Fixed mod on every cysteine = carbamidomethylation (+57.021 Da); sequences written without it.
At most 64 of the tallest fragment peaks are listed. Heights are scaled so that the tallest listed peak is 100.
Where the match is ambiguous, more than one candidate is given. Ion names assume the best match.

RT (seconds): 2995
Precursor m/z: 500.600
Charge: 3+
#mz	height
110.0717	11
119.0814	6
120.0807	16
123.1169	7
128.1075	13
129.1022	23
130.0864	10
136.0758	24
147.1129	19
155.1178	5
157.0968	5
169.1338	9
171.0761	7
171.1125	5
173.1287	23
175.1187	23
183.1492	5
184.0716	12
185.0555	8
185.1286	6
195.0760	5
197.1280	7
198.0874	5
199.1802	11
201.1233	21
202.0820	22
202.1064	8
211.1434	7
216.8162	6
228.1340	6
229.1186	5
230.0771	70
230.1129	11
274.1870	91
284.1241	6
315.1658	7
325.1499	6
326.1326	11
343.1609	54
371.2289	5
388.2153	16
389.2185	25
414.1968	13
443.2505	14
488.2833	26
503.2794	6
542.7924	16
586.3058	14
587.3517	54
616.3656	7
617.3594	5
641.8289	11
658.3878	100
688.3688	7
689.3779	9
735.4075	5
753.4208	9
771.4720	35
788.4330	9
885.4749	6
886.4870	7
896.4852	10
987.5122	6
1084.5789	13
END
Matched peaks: y1-H2O at 129.1022; a2 at 173.1287; b2 at 201.1233; y1 at 147.1129; y9++ at 542.7924; imm. F at 120.0807; y10++ at 586.3058; y9 at 1084.5789; y11-NH3++ at 641.8289; imm. H at 110.0717; y1-NH3 at 130.0864; y6 at 753.4208; y5 at 616.3656; y4 at 503.2794; y6-H2O at 735.4075; y3-NH3 at 371.2289
First choice: VTQSPSFHLDQLK
Posterior probability: 99%
Close rivals: none
Mods: none
Formula: C67H106N18O21
Calculated monoisotopic mass: 1498.7780 Da
Cleavages seen: 7 of 12
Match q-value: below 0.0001
Protein's organism: Mus musculus
Observed mass: 1498.778 Da
Order not shown by the fragments: V1-T2, P5-F7, D10-L12

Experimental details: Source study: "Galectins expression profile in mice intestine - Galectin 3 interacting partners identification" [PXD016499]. Sample origin: Mus musculus. Sample details: strain: C57BL/6; material: jejunum enterocytes. Proteins were proteolysed with trypsin. The data were collected using HCD fragmentation.